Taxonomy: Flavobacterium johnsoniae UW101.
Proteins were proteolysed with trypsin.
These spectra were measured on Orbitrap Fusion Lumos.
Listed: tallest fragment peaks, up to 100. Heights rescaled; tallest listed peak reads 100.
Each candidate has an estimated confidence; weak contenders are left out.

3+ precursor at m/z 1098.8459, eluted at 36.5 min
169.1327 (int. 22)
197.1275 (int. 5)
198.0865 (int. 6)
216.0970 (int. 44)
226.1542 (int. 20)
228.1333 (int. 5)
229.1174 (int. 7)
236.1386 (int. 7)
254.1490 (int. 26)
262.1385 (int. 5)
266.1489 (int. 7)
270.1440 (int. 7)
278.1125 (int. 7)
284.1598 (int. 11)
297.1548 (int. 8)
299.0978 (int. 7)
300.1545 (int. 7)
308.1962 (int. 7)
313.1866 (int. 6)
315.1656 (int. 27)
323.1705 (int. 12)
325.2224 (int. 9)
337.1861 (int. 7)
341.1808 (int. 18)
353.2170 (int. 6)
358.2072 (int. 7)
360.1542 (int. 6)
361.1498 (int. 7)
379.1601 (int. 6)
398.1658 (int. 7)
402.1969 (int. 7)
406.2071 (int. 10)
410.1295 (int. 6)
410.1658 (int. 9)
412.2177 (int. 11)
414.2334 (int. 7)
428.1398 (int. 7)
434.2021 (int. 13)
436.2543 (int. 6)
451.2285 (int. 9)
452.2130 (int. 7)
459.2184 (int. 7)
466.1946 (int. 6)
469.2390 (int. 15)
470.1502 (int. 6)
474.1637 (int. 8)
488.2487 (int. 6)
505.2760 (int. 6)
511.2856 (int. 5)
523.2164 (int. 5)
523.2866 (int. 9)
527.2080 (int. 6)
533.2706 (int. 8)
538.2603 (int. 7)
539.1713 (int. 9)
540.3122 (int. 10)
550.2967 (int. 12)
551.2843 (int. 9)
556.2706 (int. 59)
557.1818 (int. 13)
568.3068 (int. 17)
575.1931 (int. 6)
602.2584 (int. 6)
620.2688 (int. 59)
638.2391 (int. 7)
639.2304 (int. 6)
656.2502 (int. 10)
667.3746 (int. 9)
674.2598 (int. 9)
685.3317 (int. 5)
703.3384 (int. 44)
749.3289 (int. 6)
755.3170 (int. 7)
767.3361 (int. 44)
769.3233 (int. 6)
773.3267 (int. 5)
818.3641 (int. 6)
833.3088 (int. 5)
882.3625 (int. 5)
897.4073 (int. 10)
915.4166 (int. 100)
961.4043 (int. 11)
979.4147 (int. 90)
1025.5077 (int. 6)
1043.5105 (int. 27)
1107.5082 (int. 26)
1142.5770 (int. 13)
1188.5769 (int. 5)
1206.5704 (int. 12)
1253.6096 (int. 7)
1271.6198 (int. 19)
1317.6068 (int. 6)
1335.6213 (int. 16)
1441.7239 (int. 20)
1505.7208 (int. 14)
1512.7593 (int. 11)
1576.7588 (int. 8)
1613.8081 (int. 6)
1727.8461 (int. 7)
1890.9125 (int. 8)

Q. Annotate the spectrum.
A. a3 226.1542; b3-H2O 236.1386; b3 254.1490; y2 262.1385; PVS-H2O internal 266.1489; PVS internal 284.1598; VSQ-H2O internal 297.1548; GIE internal 300.1545; a4 313.1866; VSQ internal 315.1656; b4-H2O 323.1705; VKP internal 325.2224; b4 341.1808; PDF internal 360.1542; YNT-H2O internal 361.1498; YNT internal 379.1601; y4-CH4SO 402.1969; PVSQ internal 412.2177; VSQV internal 414.2334; b5-H2O 451.2285; b5-NH3 452.2130; y5-CH4SO 459.2184; y4 466.1946; b5 469.2390; PGGM[+15.9949]D internal 474.1637; KPDF internal 488.2487; PVSQV internal 511.2856; y5 523.2164; a6 540.3122; b6-H2O 550.2967; b6-NH3 551.2843; y6-CH4SO 556.2706; b6 568.3068; y6-H2O 602.2584; y6 620.2688; b7 667.3746; y7-CH4SO 703.3384; y7-H2O 749.3289; y7 767.3361; y8-CH4SO 818.3641; y8 882.3625; y9-CH4SO 915.4166; y9-H2O 961.4043; y9 979.4147; y10-CH4SO 1043.5105; y10 1107.5082; y11-CH4SO 1142.5770; y11-H2O 1188.5769; y11 1206.5704; y12-CH4SO 1271.6198; y12-H2O 1317.6068; y12 1335.6213; y14-CH4SO 1441.7239; y14 1505.7208; y15-CH4SO 1512.7593; y15 1576.7588; y16-CH4SO 1613.8081; y17-CH4SO 1727.8461; y18-CH4SO 1890.9125

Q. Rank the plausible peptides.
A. GPVSQVVEEDNSVYNTAGIEVKPDFPGGM[+15.9949]DK [confident]

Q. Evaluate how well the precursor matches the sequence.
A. The calculated m/z comes out at 1098.8539, for an error of -7.3 ppm.

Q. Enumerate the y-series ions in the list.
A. y2, y4, y5, y6, y7, y8, y9, y10, y11, y12, y14 and y15.

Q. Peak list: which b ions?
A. b3, b4, b5, b6 and b7.

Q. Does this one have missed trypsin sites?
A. None.